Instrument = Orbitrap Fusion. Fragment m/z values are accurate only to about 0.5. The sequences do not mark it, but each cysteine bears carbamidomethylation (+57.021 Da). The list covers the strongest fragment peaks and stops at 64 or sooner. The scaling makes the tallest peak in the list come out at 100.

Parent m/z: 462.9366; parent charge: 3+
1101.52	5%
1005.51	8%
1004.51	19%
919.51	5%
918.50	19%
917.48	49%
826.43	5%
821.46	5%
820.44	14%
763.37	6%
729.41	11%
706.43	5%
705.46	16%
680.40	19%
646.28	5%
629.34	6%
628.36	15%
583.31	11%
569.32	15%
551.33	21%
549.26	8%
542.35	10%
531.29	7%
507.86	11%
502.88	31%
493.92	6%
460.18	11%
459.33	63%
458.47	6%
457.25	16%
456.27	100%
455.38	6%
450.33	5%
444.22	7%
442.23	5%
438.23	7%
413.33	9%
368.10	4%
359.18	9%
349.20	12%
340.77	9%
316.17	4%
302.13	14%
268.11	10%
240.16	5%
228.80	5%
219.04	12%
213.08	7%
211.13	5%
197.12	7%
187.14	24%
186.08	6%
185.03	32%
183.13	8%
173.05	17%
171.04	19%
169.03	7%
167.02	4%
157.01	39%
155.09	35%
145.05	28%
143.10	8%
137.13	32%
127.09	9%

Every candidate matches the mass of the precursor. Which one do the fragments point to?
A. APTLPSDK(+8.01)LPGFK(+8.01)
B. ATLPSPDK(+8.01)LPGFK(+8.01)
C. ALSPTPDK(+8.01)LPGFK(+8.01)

B, namely ATLPSPDK(+8.01)LPGFK(+8.01).

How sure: 99%
What each peak is:
mz,ion
137.13,y1-H2O+
145.05,a2+
155.09,y1+
173.05,b2+
228.80,y4++
268.11,b3-H2O+
302.13,y2+
359.18,y3+
438.23,y4-H2O+
442.23,a5+
450.33,y8-H2O++
456.27,y4+
457.25,y4+ 13C
459.33,y8++
493.92,y9-H2O++
502.88,y9++
542.35,y10-H2O++
549.26,b6-H2O+
551.33,y10++ or y5-H2O+
569.32,y5+
705.46,y6+
706.43,y6+ 13C
820.44,y7+
821.46,y7+ 13C
917.48,y8+
918.50,y8+ 13C
1004.51,y9+
1005.51,y9+ 13C
1101.52,y10+